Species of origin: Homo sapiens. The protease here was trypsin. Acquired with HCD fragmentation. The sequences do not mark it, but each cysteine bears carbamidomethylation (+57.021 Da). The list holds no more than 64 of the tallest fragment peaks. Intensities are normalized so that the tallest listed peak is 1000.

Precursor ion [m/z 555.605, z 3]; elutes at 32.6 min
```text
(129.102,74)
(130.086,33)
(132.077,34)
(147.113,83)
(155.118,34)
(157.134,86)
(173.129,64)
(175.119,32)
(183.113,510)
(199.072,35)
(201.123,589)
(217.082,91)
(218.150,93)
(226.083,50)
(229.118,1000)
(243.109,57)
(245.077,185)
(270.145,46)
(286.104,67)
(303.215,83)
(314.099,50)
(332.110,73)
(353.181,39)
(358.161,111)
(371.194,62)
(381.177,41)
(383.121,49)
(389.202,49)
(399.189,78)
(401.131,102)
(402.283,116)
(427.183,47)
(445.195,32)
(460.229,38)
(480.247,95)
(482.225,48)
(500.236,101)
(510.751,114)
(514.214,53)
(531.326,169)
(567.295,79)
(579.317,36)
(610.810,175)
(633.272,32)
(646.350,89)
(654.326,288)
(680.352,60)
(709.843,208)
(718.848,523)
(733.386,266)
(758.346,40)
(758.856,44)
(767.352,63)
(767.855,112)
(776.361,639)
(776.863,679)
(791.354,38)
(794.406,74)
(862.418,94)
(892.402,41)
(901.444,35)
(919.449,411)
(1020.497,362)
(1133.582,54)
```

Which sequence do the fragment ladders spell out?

The precursor is at m/z 555.605, its charge is 3+, and its neutral mass is 1663.793 Da.

For the y series, read from the C-terminus and start from water plus a proton (19.018):
y1 147.113: +128.095 = K
y2 303.215: +156.102 = R
y3 402.283: +99.068 = V
y4 531.326: +129.043 = tentatively E
y5 646.350: +115.024 = D
y6 733.386: +87.036 = S
y ion 919.449: +186.063 = a gap that may be W, or A + D, or E + G (this step gives no order)
y ion 1020.497: +101.048 = T
y ion 1133.582: +113.085 = L/I
Last y ion to whole peptide (MH+): 531.22 = residues left unassigned

Reading the b ions from the N-terminus, with a proton (1.007) as the start:
b2 229.118: +228.111 = a gap that may be D + L/I, or E + V, or M + P (this step gives no order)
b3 358.161: +129.043 = E
b4 445.195: +87.034 = S

Between the cleavages of b 445.195 and y 1133.582, by the precursor mass: 87.03 = S

Putting the steps together: <228.111>ESSLT<186.063>SD<129.043>VRK. This is not a full sequence. Mass does not tell L from I, so L stands for either.

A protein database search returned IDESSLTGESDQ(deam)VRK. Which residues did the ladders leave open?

The gap of 228.111 is ID, calculated 228.111.
The gap of 186.063 is GE, calculated 186.064.
The gap of 129.043 is Q(deam), calculated 129.043.
Its calculated mass is 1663.790 Da, and the precursor gives 1663.793.

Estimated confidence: 99%
Peak annotations: 147.11 = y1 +K, 303.22 = y2 +R, 402.28 = y3 +V, 531.33 = y4 +Q(deam), 646.35 = y5 +D, 733.39 = y6 +S, 919.45 = y8 +GE, 460.23 = y8^2, 1020.50 = y9 +T, 510.75 = y9^2, 1133.58 = y10 +L, 567.30 = y10^2, 610.81 = y11^2 +S, 654.33 = y12^2 +S, 718.85 = y13^2 +E, 776.36 = y14^2 +D, 229.12 = b2 +ID, 358.16 = b3 +E, 445.20 = b4 +S, 129.10 = y1-H2O, 130.09 = y1-NH3, 901.44 = y8-H2O, 709.84 = y13-H2O^2, 767.35 = y14-H2O^2, 767.86 = y14-NH3^2, 427.18 = b4-H2O, 514.21 = b5-H2O, 201.12 = a2, 199.07 = internal ES-H2O, 217.08 = internal ES, 245.08 = internal DE, 314.10 = internal DES-H2O, 332.11 = internal DES, 389.20 = internal SSLT, 776.86 = y14^2 M+1